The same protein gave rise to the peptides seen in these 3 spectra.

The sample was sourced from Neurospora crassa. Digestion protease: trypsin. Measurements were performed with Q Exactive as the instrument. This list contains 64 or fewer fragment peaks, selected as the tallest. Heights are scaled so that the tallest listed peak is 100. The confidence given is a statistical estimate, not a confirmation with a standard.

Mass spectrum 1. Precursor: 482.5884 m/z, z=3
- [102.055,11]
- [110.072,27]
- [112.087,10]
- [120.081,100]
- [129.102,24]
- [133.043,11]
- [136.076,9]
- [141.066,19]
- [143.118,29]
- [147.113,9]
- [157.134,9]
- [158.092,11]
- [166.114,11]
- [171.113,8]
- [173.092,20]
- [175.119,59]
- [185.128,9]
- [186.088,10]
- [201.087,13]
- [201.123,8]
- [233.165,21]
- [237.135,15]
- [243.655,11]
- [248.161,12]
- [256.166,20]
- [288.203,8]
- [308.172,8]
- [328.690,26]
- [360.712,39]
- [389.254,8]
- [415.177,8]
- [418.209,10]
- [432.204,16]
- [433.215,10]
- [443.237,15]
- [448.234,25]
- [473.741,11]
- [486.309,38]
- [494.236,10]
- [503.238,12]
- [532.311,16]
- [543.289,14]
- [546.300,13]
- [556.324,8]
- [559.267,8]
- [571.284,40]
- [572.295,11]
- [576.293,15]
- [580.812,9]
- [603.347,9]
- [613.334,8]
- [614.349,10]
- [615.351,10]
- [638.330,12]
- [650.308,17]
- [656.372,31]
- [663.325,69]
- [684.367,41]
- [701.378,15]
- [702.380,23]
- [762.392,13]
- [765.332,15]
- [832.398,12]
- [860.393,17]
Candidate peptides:
#1 AVDREIVSQC[Carbamidomethyl]IR (very high, 99%)
Fragment ions: 102.06 Imm-E; 112.09 Imm-R-NH3; 133.04 Imm-C(cam); 143.12 a2; 158.09 y1-NH3; 171.11 b2; 175.12 y1; 288.20 y2; 448.23 y3; 543.29 a5; 559.27 y4-NH3; 571.28 b5; 572.30 y9-NH3^2; 576.29 y4; 580.81 y9^2; 638.33 y10^2; 656.37 a6; 663.33 y5; 684.37 b6; 762.39 y6

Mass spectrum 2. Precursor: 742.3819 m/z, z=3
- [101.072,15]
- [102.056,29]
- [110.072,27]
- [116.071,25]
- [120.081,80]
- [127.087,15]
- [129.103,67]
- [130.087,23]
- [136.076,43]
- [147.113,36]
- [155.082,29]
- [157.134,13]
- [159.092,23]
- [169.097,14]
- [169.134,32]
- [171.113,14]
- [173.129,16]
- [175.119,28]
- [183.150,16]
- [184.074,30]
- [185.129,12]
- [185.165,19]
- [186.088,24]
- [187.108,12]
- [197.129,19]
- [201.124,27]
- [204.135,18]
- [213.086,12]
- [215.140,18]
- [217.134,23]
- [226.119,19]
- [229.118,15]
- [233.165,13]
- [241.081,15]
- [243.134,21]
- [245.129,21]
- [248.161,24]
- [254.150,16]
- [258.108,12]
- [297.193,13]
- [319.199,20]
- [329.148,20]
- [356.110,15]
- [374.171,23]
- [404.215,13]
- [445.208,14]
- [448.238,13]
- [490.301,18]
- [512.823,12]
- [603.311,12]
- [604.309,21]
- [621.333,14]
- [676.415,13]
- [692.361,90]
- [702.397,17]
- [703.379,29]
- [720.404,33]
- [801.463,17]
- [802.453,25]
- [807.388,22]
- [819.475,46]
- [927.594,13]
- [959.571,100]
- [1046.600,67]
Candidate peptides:
#1 QLLHEVVIEEDLDPFEATK (very high, 99%)
Fragment ions: 101.07 a1; 102.06 Imm-E; 110.07 Imm-H; 116.07 y2-NH3^2; 120.08 Imm-F; 129.10 y1-H2O; 130.09 y1-NH3; 147.11 y1; 248.16 y2; 319.20 y3; 374.17 int. PFE; 445.21 int. PFEA; 448.24 y4; 604.31 b5-NH3; 621.33 b5; 692.36 y6; 702.40 b6-H2O; 703.38 b6-NH3; 720.40 b6; 801.46 b7-H2O; 802.45 b7-NH3; 807.39 y7; 819.48 b7

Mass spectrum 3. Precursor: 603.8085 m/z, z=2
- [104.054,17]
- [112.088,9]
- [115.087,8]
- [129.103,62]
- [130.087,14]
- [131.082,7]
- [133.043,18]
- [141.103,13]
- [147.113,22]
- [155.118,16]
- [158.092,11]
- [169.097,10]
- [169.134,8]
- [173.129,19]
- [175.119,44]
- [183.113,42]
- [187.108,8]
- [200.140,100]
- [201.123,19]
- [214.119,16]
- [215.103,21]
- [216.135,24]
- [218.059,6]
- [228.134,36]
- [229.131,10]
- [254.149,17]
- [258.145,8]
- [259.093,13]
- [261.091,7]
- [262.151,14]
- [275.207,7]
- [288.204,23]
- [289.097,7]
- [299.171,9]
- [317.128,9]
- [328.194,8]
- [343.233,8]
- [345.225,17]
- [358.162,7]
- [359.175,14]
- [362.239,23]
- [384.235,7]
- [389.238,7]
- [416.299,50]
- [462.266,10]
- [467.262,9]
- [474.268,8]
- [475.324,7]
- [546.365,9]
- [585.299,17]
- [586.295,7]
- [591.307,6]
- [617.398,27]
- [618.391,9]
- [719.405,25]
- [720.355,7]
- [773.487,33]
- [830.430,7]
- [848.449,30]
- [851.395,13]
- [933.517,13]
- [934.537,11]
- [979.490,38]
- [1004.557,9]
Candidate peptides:
#1 NLMETSDIRK (very high, 99%)
Fragment ions: 104.05 Imm-M; 112.09 Imm-R-NH3; 129.10 y1-H2O; 130.09 y1-NH3; 147.11 y1; 200.14 a2; 228.13 b2; 359.18 b3; 416.30 y3; 719.41 y6; 830.43 y7-H2O; 848.45 y7; 979.49 y8

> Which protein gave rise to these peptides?
Fatty acid synthase subunit alpha (cel-1, V5IMT9).